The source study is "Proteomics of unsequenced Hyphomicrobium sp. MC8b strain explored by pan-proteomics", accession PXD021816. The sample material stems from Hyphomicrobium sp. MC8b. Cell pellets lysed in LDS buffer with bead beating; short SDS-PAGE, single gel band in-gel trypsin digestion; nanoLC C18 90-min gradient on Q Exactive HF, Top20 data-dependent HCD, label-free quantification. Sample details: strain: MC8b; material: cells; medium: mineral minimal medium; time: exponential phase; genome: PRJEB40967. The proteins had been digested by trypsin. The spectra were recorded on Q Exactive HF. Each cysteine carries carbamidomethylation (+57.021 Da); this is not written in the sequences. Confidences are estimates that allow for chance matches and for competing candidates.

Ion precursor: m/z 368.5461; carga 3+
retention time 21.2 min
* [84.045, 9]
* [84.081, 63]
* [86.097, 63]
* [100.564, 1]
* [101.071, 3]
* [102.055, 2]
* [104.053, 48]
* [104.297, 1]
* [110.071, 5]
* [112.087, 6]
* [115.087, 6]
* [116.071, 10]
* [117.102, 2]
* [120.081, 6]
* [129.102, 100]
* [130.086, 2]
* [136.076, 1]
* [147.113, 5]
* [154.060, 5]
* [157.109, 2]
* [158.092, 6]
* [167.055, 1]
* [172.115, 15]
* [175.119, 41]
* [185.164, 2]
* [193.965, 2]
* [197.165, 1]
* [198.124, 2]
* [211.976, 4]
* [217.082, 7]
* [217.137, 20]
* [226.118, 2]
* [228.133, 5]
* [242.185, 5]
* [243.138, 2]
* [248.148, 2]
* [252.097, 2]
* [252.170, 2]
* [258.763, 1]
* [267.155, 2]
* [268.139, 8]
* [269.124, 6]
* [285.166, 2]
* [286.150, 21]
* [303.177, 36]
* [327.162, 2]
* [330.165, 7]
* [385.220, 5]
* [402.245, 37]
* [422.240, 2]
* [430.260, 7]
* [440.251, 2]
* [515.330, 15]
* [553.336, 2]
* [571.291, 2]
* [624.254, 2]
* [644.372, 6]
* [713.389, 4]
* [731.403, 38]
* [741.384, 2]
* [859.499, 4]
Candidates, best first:
1. MIKSELVQR, very high, 99%
Mods: none
Formula: C47H86N14O14S
Monoisotopic mass: 1102.6169 Da
Share of listed intensity explained: 68%
Cleavages seen: 7 of 8
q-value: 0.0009
From protein: Integration host factor subunit beta (ihfB, A0A1I7MV23)
Stretches of unproven order: M1-I2
Fragment annotation: 175.12: y1 | 303.18: y2 | 402.25: y3 | 515.33: y4 | 644.37: y5 | 731.40: y6 | 859.50: y7 | 157.11: y1-H2O | 158.09: y1-NH3 | 285.17: y2-H2O | 286.15: y2-NH3 | 385.22: y3-NH3 | 713.39: y6-H2O | 571.29: b5-H2O | 217.14: a2 | 217.08: internal SE | 228.13: internal VQ | 242.19: internal IK | 330.17: internal SEL | 84.05: immonium E-H2O | 84.08: immonium K-NH3 | 86.10: immonium L/I | 101.07: immonium Q | 102.06: immonium E | 104.05: immonium M | 112.09: immonium R-NH3